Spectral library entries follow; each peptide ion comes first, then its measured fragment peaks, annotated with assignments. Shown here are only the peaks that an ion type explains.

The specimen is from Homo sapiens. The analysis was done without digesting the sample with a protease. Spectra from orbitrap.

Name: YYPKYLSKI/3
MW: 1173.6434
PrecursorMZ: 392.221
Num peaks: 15
132.102 6 y(1)
136.076 100 immonium Y
260.198 4 y(2)
299.140 13 a(2)
347.230 5 y(3)
389.220 4 YPK internal
405.250 2 KYL internal
460.315 2 y(4)
492.287 2 KYLS internal
502.306 2 PKYL internal
589.335 2 PKYLS internal
623.378 7 y(5)
717.433 4 PKYLSK internal
751.474 5 y(6)
848.526 5 y(7)
Certainty: 0.99

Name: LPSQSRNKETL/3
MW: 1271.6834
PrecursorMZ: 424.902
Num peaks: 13
101.071 1 immonium Q
132.102 4 y(1)
157.097 2 PS-CO internal
183.149 2 a(2)
185.092 1 PS internal
233.150 3 y(2)
847.462 2 y(7)
975.518 5 y(8)
1044.541 3 y(9)-H2O
1062.557 26 y(9)
1113.595 4 a(10)
1141.591 11 b(10)
1159.606 100 y(10)
Certainty: 0.99